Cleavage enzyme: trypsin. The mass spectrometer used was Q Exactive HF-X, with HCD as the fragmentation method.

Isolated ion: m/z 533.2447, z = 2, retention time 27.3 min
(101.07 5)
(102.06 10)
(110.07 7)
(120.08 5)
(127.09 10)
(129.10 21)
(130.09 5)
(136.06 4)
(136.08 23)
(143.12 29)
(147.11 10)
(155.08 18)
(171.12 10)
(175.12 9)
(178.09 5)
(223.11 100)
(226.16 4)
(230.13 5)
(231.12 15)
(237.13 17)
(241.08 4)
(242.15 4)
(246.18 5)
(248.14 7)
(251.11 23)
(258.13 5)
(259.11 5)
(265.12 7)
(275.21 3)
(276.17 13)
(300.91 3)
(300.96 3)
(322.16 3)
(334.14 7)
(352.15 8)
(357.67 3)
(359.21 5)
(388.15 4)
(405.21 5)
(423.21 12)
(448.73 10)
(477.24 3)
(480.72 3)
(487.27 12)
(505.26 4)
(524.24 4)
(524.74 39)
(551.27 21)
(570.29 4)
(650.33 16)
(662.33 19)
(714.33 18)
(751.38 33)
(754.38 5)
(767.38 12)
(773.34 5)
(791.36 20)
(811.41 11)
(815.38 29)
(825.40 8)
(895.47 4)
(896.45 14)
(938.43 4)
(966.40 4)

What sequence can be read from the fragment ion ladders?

In neutral form, the 2+ precursor at m/z 533.2447 has a mass of 1064.475 Da.

The y ladder begins at 19.018 (water plus a proton) and is read from the C-terminus:
y1 175.12: +156.10 = R
y2 322.16: +147.04 = M(+15.99)
y3 423.21: +101.05 = T
y4 551.27: +128.06 = Q
y5 714.33: +163.06 = Y
y6 815.38: +101.05 = T
Intact peptide (MH+) less the final y ion: 250.10 = a gap that could be S + Y

b series (read from the N-terminus; start 1.007, a proton):
b2 251.11: +250.10 = a gap that could be S + Y
b3 352.15: +101.04 = T

Result: {250.10}TYQTM[Oxidation]R, incomplete where a mass is shown.

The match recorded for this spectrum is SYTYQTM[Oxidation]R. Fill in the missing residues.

Gap 250.10 -> SY (250.095)
Calculated mass 1064.460 Da; observed 1064.475 Da.

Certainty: 0.99
Peaks accounted for: 101.07 is imm. Q, 136.08 is imm. Y, 175.12 is y1, 223.11 is a2, 251.11 is b2, 322.16 is y2, 334.14 is b3-H2O, 352.15 is b3, 357.67 is y5^2+, 359.21 is y3-CH4SO, 423.21 is y3, 480.72 is y7-H2O^2+, 487.27 is y4-CH4SO, 524.24 is prec-H2O^2+, 551.27 is y4, 650.33 is y5-CH4SO, 714.33 is y5, 751.38 is y6-CH4SO, 815.38 is y6